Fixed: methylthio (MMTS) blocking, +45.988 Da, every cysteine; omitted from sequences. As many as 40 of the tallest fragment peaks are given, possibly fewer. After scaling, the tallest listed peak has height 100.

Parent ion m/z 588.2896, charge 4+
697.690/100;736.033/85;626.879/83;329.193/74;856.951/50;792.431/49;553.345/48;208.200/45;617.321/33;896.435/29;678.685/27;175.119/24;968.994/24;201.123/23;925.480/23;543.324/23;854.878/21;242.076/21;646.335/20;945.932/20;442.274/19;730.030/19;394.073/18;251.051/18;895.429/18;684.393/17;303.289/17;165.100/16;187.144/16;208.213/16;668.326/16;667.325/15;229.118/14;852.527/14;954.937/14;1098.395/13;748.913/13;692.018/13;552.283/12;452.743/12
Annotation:
- y3^2, 165.100
- y1, 175.119
- internal-VT, 201.123
- b3-18, 242.076
- y3, 329.193
- y4, 442.274
- y5, 543.324
- y10^2, 553.345
- y16^3, 617.321
- y11^2, 626.879
- y17^3, 646.335
- y18^3, 678.685
- y12^2, 684.393
- y19^3, 697.690
- y20^3, 736.033
- y13^2, 748.913
- y14^2, 792.431
- y8, 852.527
- b16^2, 854.878
- y15^2, 856.951
- y16^2, 925.480
- b18-18^2, 945.932
- b18^2, 954.937
- y17^2, 968.994
- b11, 1098.395
Best candidate: GSDGPSHESEDFPRPLVTLPGR [0.99]
Mods: none
Elemental formula: C101H156N30O35
Calculated mass: 2349.1349 Da
Precursor mass error: -2.4 ppm
Intensity explained: 76%
Backbone bonds with an ion: 17 of 21
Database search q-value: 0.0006
Protein match: Splicing factor 1 (Sf1, Q64213)
Protein positions: 616-637
Stretches of unproven order: G1-S2, P13-R14, P15-L16, P20-G21

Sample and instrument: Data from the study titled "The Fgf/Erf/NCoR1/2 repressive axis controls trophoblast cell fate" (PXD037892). The material is from Mus musculus. Recorded for this sample: strain: TSGFP trophoblast stem cell line; material: trophoblast stem cells; genotype: Tbl1x-3xFlag overexpression; treatment: PD0325901; dose: 3 µM; extract: anti-FLAG co-immunoprecipitation of nuclear extract, on-bead digest; method: Q Exactive HF. Peptides were generated by digestion with trypsin. The fragmentation method was HCD.